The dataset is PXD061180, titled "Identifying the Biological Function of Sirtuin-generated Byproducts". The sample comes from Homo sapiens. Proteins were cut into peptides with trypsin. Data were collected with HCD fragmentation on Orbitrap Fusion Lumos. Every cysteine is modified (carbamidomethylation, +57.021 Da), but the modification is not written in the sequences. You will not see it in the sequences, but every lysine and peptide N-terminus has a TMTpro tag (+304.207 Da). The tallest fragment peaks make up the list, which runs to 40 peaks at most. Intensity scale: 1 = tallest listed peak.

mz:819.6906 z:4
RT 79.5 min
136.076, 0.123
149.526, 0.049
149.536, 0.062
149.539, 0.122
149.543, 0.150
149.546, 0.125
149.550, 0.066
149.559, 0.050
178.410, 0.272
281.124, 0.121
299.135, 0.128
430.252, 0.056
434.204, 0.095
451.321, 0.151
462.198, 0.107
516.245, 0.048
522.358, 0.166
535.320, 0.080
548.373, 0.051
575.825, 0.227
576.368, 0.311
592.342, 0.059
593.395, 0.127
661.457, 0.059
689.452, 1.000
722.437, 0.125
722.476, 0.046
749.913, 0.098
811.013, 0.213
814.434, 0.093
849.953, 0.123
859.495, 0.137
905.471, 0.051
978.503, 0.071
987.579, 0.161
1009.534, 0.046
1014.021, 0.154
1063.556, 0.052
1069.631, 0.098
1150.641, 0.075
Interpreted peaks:
- 451.321: y1
- 522.358: y2
- 593.395: y3
- 722.437: y4
- 859.495: y5
- 430.252: y5 2+
- 1069.631: y7
- 535.320: y7 2+
- 592.342: y8 2+
- 749.913: y11 2+
- 814.434: y12 2+
- 849.953: y13 2+
- 978.503: y15 2+
- 1014.021: y16 2+
- 1063.556: y17 2+
- 576.368: b3
- 689.452: b4
- 987.579: b7
- 1150.641: b8
- 905.471: y14-NH3 2+
- 548.373: a3
- 661.457: a4
- 281.124: int PSN-H2O
- 299.135: int PSN
- 462.198: int PSNY
- 136.076: imm(Y)
Putative IDs: {"TGLIPSNYVAEQAESIDNPLHEAAK": "near certain"}
Modifications: only the fixed ones
Formula: C132[13C]14H233N33[15N]4O47
Calculated monoisotopic mass: 3274.7331 Da
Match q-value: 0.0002
Source protein: Osteoclast-stimulating factor 1 (OSTF1, Q92882)
Location: 58-82
Measured neutral mass: 3274.733 Da